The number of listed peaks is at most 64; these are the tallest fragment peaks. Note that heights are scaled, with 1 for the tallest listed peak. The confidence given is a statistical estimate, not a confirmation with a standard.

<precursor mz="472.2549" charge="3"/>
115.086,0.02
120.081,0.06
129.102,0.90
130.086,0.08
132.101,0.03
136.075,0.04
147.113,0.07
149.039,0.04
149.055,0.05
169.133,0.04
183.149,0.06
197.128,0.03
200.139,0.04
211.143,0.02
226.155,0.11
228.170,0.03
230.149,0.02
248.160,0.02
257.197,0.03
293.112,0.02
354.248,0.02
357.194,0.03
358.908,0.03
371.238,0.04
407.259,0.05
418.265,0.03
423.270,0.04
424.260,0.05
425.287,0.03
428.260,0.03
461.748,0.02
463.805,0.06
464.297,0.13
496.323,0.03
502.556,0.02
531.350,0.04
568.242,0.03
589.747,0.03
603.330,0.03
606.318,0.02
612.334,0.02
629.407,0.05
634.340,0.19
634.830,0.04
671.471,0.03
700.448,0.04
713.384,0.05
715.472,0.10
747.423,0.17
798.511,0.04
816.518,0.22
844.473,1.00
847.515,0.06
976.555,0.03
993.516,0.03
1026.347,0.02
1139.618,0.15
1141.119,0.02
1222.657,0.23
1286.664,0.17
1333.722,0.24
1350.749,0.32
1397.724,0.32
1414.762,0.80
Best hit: KM[Oxidation]YEFAGRLVGK
Conf.: 0.90
Elemental formula: C64H103N17O17S | Calculated mass: 1413.7439 Da | Mass error: -0.7 ppm | Matched intensity: 30% | Cleavages seen: 8 of 11 | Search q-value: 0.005 | Protein match: Apoptosis-resistant E3 ubiquitin protein ligase 1 (AREL1, O15033) | Position in protein: 550-561 | Protein's organism: Homo sapiens | Measured neutral mass: 1413.743 Da | Order not shown by the fragments: G7-V10
Fragment annotation:
120.08 F immonium
129.10 y1-H2O
130.09 y1-NH3
136.08 Y immonium
147.11 y1
424.26 y8 2+
568.24 b4
606.32 b10 2+
629.41 y6
634.83 b11 2+
700.45 y7
847.52 y8
976.56 y9
1139.62 y10
1222.66 y11-CH4SO
1286.66 y11

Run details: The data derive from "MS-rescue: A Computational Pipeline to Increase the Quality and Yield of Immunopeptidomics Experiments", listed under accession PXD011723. The sample is from Homo sapiens. No protease was used to prepare these peptides. Acquisition was done on Orbitrap Fusion Lumos.